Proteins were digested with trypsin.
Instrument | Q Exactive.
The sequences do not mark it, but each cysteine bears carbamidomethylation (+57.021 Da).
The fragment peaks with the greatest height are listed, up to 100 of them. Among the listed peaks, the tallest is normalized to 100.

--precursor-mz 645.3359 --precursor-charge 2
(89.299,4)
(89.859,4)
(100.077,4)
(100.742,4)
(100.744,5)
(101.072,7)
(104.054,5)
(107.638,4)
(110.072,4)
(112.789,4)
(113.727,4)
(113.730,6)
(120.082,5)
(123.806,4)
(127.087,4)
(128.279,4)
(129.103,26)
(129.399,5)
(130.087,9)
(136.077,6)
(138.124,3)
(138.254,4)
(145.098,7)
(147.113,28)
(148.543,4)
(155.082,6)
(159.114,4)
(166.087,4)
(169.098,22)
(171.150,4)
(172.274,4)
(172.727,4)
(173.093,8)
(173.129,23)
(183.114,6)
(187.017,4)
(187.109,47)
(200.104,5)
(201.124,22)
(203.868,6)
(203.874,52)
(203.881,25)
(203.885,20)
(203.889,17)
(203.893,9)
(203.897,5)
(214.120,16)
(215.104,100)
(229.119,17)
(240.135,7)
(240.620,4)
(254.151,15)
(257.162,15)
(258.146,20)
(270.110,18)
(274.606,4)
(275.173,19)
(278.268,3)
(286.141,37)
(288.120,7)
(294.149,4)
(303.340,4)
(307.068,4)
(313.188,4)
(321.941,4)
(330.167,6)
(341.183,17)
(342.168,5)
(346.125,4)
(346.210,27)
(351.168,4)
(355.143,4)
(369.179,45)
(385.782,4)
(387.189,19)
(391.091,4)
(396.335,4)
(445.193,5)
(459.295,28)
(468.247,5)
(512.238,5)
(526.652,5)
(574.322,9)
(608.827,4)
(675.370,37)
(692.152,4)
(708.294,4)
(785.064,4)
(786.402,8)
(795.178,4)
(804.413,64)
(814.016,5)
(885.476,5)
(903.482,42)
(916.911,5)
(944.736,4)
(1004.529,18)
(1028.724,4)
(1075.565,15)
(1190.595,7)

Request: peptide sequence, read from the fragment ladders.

The precursor at m/z 645.3359 with charge 2+ has a neutral mass of 1288.657 Da.

y ladder (C-terminus first), start = water + proton (19.018):
y1 147.113: +128.095 = K
y2 275.173: +128.060 = Q
y3 346.210: +71.037 = A
y4 459.295: +113.085 = L/I
y5 574.322: +115.027 = D
y6 675.370: +101.048 = T
y7 804.413: +129.043 = E
y8 903.482: +99.069 = V
y9 1004.529: +101.047 = T
y10 1075.565: +71.036 = A
y11 1190.595: +115.030 = D
Delta (MH+ - last y): 99.07 = V

b-ion series, N-terminus onward, starting at 1.007 (a proton):
b2 215.104: +214.097 = possibly D + V (order not shown)
b3 286.141: +71.037 = A
b4 387.189: +101.048 = T

The match is the peptide VDATVETDLAQK. Its calculated mass is 1288.651 Da. These steps cannot tell L from I.

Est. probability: 0.99
Ions assigned:
215.104  b2
804.413  y7
187.109  a2
369.179  b4-H2O
903.482  y8
286.141  b3
675.370  y6
459.295  y4
147.113  y1
346.210  y3
129.103  y1-H2O
173.129  internal-TV-CO
201.124  internal-TV
258.146  a3
387.189  b4
275.173  y2
1004.529  y9
270.110  internal-DAT-H2O
229.119  internal-VE
1075.565  y10
257.162  y2-H2O
574.322  y5
130.087  y1-NH3
173.093  internal-AT
786.402  y7-H2O
145.098  internal-AT-CO
101.072  imm. Q
288.120  internal-DAT
1190.595  y11
183.114  internal-TV-H2O
330.167  internal-TVE
155.082  internal-AT-H2O
885.476  y8-H2O
445.193  internal-VETD
200.104  internal-AQ
468.247  b5-H2O
313.188  internal-LAQ
346.125  internal-ETD